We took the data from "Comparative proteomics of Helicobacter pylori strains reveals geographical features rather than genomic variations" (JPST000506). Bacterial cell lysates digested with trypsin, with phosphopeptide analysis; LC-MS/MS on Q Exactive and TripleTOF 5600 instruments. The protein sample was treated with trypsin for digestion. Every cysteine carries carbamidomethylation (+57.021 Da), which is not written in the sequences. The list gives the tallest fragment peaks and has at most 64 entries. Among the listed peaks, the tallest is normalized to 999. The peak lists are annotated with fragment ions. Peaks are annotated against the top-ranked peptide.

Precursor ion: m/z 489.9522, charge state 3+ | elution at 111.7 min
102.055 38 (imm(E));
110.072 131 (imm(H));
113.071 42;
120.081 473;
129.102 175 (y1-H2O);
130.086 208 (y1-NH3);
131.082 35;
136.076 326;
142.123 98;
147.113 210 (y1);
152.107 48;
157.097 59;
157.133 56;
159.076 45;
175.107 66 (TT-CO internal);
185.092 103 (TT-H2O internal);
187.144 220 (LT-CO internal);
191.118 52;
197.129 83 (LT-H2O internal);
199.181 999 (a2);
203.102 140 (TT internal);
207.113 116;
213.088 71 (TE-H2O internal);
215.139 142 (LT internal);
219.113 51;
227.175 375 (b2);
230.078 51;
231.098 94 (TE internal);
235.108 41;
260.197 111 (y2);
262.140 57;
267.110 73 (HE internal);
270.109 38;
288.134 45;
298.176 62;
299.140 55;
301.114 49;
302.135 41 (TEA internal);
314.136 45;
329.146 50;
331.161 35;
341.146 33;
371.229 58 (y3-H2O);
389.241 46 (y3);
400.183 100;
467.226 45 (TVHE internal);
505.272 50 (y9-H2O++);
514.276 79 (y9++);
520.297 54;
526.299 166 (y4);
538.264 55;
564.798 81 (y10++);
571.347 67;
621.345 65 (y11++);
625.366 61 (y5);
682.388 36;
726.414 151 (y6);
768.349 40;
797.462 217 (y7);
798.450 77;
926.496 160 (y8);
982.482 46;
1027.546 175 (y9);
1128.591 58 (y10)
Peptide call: LLLTTEATVHEIK
Confidence: confident, 99%
Molecular formula: C66H114N16O21 | Precursor mass error: +0.2 ppm | Matched intensity: 66% | Bond coverage: 11 of 12 | Protein match: Chaperonin GroEL (groEL, P42383) | Protein's organism: Helicobacter pylori | Neutral mass: 1466.835 Da | Stretches of unproven order: none